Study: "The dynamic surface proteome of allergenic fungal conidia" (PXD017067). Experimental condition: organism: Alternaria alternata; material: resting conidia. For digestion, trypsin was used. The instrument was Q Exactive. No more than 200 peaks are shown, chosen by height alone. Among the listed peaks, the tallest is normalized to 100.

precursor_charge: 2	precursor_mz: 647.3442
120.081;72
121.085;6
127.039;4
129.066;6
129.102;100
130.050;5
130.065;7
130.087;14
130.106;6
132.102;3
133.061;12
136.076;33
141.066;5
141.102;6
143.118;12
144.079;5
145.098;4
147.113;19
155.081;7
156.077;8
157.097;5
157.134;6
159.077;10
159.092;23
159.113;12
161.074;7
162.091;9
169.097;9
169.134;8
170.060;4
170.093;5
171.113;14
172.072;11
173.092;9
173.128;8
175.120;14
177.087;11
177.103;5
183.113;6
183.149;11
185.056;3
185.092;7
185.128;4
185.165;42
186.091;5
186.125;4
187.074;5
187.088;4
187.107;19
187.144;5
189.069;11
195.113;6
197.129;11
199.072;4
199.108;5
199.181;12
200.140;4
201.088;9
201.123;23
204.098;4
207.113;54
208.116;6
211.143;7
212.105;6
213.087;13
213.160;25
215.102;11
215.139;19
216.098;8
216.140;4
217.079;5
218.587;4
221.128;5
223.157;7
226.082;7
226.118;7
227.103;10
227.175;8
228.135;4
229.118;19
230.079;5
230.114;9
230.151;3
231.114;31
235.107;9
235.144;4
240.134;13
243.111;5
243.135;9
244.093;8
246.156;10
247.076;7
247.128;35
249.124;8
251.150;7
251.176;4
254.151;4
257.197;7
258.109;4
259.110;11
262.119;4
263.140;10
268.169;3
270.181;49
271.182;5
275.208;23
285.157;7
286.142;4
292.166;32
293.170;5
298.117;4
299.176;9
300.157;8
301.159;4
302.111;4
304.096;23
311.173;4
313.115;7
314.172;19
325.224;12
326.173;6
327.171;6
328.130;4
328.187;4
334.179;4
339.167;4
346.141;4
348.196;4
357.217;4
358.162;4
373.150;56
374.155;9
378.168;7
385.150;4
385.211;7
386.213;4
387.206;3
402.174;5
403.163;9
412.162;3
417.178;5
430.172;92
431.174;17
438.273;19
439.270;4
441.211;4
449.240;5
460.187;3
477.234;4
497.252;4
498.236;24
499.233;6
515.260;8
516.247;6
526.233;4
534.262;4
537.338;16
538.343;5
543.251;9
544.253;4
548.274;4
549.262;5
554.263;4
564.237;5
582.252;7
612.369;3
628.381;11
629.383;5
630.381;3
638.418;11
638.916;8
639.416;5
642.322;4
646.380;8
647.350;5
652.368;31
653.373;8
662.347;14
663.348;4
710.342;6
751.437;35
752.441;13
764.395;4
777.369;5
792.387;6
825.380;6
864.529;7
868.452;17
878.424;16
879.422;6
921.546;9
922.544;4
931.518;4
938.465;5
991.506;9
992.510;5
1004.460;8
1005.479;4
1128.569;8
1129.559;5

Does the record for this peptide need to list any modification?
Yes. Modification(s): cyclisation to pyroglutamate on the N-terminus.

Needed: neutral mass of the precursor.
That works out to 1292.674 Da: (m/z − 1.00728) × 2.

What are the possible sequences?
[Gln->pyro-Glu]-QFNGLVDVYKK
ID confidence: 0.99

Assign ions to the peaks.
120.08 -> imm(F), 121.09 -> imm(F) isotope, 129.10 -> y1-H2O, 130.09 -> y1-NH3, 136.08 -> imm(Y), 147.11 -> y1, 231.11 -> a2, 257.20 -> y2-H2O, 259.11 -> b2, 270.18 -> GLV internal, 271.18 -> GLV internal isotope, 275.21 -> y2, 285.16 -> NGL internal, 314.17 -> VDV internal, 328.19 -> LVD internal, 373.15 -> b3, 374.16 -> b3 isotope, 378.17 -> DVY internal, 385.21 -> GLVD internal, 412.16 -> b4-H2O, 430.17 -> b4, 431.17 -> b4 isotope, 438.27 -> y3, 477.23 -> VDVY internal, 515.26 -> a5, 526.23 -> b5-NH3, 537.34 -> y4, 538.34 -> y4 isotope, 543.25 -> b5, 544.25 -> b5 isotope, 642.32 -> b6, 647.35 -> precursor^2, 652.37 -> y5, 653.37 -> y5 isotope, 751.44 -> y6, 752.44 -> y6 isotope, 864.53 -> y7, 921.55 -> y8, 922.54 -> y8 isotope

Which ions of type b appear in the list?
b2, b3, b4, b5 and b6.

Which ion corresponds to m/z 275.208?
That's y2 at m/z 275.208, in other words the last 2 residues (KK), charge 1+.